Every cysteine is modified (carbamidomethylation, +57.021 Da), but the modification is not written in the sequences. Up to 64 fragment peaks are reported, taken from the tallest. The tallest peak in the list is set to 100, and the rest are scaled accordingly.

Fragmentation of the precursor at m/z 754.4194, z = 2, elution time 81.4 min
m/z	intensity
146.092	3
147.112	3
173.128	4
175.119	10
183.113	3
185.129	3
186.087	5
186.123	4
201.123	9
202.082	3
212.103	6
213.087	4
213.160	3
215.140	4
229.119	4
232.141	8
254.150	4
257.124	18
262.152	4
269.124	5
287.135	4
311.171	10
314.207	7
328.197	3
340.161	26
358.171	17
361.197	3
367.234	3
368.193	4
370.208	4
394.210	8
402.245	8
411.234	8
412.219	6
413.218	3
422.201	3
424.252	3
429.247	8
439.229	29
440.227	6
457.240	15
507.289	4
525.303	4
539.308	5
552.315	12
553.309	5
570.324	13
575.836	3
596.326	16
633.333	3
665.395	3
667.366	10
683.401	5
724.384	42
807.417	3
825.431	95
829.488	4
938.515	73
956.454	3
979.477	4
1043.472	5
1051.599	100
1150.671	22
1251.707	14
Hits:
1. AGQTVLITGAGHGIGR, firm, 99%
Modified residues: none; Monoisotopic mass: 1506.8267 Da; Share of listed intensity explained: 83%; Bond coverage: 12 of 15; Precursor neutral mass: 1506.824 Da; Cleavage: one end was not made by the enzyme
Marked peaks:
146.092	3	unknown
147.112	3	unknown
173.128	4	internal TV-28
175.119	10	y(1)
183.113	3	internal TV-18
185.129	3	unknown
186.087	5	internal GQ
186.123	4	unknown
201.123	9	internal TV
202.082	3	unknown
212.103	6	unknown
213.087	4	unknown
213.160	3	internal VL
215.140	4	internal IT
229.119	4	unknown
232.141	8	y(2)
254.150	4	unknown
257.124	18	b(3)
262.152	4	unknown
269.124	5	internal GQT-18
287.135	4	internal GQT
311.171	10	unknown
314.207	7	internal TVL
328.197	3	y(3)-17
340.161	26	b(4)-18
358.171	17	b(4)
361.197	3	unknown
367.234	3	unknown
368.193	4	unknown
370.208	4	unknown
394.210	8	unknown
402.245	8	y(4)
411.234	8	unknown
412.219	6	unknown
413.218	3	y(9)^2
422.201	3	unknown
424.252	3	unknown
429.247	8	a(5)
439.229	29	b(5)-18
440.227	6	unknown
457.240	15	b(5)
507.289	4	unknown
525.303	4	unknown
539.308	5	y(5)
552.315	12	b(6)-18
553.309	5	unknown
570.324	13	b(6)
575.836	3	y(12)^2
596.326	16	y(6)
633.333	3	unknown
665.395	3	b(7)-18
667.366	10	y(7)
683.401	5	b(7)
724.384	42	y(8)
807.417	3	y(9)-18
825.431	95	y(9)
829.488	4	unknown
938.515	73	y(10)
956.454	3	unknown
979.477	4	unknown
1043.472	5	unknown
1051.599	100	y(11)
1150.671	22	y(12)
1251.707	14	y(13)

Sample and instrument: Source species: Rattus norvegicus. Experimental condition: strain: Sprague-Dawley; material: liver; treatment: none (standard diet alone); dose: 0 mg/kg body weight; medium: standard diet; time: 12 weeks. The digesting enzyme was trypsin. Instrument: Q Exactive; fragmentation: HCD.